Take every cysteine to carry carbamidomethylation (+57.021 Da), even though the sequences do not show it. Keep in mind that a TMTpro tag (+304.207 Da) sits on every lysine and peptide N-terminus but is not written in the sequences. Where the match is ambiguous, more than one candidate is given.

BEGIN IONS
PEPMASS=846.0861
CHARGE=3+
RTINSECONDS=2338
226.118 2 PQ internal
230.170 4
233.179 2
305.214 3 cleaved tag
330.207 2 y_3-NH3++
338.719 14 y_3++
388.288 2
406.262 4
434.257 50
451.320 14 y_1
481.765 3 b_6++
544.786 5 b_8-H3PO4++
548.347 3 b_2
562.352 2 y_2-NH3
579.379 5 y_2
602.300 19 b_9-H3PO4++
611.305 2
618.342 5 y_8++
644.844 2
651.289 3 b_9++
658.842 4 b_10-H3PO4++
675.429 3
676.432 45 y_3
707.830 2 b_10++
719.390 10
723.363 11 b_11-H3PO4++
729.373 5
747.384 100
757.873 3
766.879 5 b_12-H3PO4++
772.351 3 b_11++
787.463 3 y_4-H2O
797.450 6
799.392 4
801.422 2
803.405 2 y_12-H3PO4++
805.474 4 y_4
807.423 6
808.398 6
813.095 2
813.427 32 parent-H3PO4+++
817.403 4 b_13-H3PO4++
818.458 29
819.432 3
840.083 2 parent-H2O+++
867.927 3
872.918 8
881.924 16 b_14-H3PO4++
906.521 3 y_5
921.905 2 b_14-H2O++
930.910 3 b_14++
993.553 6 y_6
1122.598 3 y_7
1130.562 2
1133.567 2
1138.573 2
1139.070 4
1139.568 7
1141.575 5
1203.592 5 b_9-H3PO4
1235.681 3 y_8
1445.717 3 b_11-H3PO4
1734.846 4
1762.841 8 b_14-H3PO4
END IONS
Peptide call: SRPTSEGS[Phospho]DIESTEPQK (confidence 0.95)
Modified residues: phosphorylation on S8; Formula: C90[13C]14H173N24[15N]4O42P; Calculated mass: 2535.2351 Da; Precursor error: +0.5 ppm; Intensity explained: 47%; Protein match: La-related protein 7 (LARP7, Q4G0J3); Location: 254-270; Species: Homo sapiens; Neutral mass: 2535.236 Da

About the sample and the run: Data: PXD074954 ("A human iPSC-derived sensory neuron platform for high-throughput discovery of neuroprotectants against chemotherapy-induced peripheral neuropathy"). Sample species: Homo sapiens. Sample conditions: run type: fraction series; extract: Fe-NTA phosphopeptide enrichment; fraction: 21. The peptides result from digestion with trypsin. Acquisition details: instrument Orbitrap Ascend, fragmentation HCD.